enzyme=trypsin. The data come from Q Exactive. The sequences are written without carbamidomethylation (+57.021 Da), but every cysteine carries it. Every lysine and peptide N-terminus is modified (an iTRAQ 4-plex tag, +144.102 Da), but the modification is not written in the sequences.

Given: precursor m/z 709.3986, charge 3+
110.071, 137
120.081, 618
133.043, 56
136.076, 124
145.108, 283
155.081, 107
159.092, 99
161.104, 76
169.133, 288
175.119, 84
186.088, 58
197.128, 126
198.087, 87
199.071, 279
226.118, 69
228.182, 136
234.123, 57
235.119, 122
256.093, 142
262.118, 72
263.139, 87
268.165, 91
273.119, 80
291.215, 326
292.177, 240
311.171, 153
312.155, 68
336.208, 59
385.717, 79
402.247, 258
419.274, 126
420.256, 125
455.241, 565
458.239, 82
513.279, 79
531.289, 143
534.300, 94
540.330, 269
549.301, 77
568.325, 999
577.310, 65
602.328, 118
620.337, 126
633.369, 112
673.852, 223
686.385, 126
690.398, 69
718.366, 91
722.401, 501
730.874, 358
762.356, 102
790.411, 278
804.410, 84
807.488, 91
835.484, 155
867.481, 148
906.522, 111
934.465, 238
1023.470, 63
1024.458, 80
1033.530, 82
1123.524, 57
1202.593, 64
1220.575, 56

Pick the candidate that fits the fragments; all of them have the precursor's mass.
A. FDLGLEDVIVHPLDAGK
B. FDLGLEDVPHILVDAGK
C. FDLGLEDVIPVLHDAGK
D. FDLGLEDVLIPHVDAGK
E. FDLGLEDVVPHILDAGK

D.

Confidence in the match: 0.99
Annotated peaks:
- 120.081: imm(F)
- 291.215: y(1)
- 145.108: tag ion
- 402.247: y(3)-NH3
- 292.177: b(1)
- 934.465: b(7)
- 867.481: y(7)
- 110.071: imm(H)
- 419.274: y(3)
- 633.369: y(5)
- 534.300: y(4)
- 1033.530: b(8)
- 385.717: y(6) 2+
- 690.398: b(5)
- 577.310: b(4)